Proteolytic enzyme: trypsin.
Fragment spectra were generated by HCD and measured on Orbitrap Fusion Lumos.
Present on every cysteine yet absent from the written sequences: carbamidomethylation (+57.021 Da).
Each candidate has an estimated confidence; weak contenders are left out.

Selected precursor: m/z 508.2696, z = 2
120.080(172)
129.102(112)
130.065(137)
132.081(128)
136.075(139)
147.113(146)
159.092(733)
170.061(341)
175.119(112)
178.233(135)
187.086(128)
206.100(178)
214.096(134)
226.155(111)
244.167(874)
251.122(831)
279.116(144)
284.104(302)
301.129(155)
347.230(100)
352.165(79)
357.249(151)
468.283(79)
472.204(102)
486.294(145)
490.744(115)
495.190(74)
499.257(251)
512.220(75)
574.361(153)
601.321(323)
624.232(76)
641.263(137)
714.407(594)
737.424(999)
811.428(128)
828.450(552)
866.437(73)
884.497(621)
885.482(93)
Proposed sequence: MFYNLSIK, probability 0.90
Monoisotopic mass: 1014.5208 Da
Error: +3.7 ppm
Matched intensity: 37%
Bond coverage: 5 of 7
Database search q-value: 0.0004
Residues whose order the peaks leave open: N4-L5, S6-I7
Fragment annotation:
m/z 120.08: imm F
m/z 129.10: y1-H2O+
m/z 136.08: imm Y
m/z 147.11: y1+
m/z 251.12: a2+
m/z 279.12: b2+
m/z 347.23: y3+
m/z 499.26: parent-H2O++
m/z 574.36: y5+
m/z 737.42: y6+
m/z 884.50: y7+
Probable co-eluting peptide: WNLDELPK (2+), giving y2+ 244.17, b2+ 301.13, y3+ 357.25, y4+ 486.29, y5+ 601.32, y6+ 714.41, y7+ 828.45